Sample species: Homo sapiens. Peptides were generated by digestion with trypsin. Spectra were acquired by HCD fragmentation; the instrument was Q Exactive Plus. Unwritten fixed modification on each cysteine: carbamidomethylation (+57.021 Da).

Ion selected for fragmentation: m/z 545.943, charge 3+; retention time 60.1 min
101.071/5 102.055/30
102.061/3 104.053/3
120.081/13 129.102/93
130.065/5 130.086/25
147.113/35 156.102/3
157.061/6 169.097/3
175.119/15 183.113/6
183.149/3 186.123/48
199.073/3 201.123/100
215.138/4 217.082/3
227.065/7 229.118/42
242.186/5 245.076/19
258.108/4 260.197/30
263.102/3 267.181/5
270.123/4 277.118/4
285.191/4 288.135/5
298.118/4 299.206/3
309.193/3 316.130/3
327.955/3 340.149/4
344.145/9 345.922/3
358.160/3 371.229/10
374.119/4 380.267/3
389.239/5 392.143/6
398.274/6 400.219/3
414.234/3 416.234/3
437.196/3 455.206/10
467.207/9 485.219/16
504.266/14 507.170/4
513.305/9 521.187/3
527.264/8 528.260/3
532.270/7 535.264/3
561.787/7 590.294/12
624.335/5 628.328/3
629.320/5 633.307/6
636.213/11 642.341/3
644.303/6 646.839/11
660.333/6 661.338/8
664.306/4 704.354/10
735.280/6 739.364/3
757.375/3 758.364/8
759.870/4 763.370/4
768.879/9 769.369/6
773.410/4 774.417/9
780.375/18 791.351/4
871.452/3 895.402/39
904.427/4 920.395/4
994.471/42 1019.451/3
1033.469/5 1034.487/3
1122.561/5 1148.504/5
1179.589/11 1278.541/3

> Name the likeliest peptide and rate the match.
#1 VEDLGKVDFEDEIK (firm, 99%)

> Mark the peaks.
y1 (147.113) | y2 (260.197) | y3 (389.239) | y4 (504.266) | y5 (633.307) | y6 (780.375) | y7 (895.402) | y8 (994.471) | y9 (1122.561) | y9(2+) (561.787) | y10 (1179.589) | y10(2+) (590.294) | y11(2+) (646.839) | y12(2+) (704.354) | y13(2+) (768.879) | b2 (229.118) | b3 (344.145) | b6 (642.341) | y1-18 (129.102) | y1-17 (130.086) | y2-18 (242.186) | y3-18 (371.229) | y13-18(2+) (759.870) | b6-18 (624.335) | a2 (201.123) | GK internal (186.123) | ED-28 internal (217.082) | ED-18 internal (227.065) | ED internal (245.076) | DF internal (263.102) | FE internal (277.118) | GKV internal (285.191) | LGK internal (299.206) | EDL-18 internal (340.149) | EDL internal (358.160) | EDE internal (374.119) | DFE internal (392.143) | LGKV internal (398.274) | GKVD internal (400.219) | DLGK internal (414.234) | DFED internal (507.170) | FEDE internal (521.187) | Imm-E (102.055) | Imm-F (120.081)

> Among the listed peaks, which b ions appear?
b2, b3 and b6.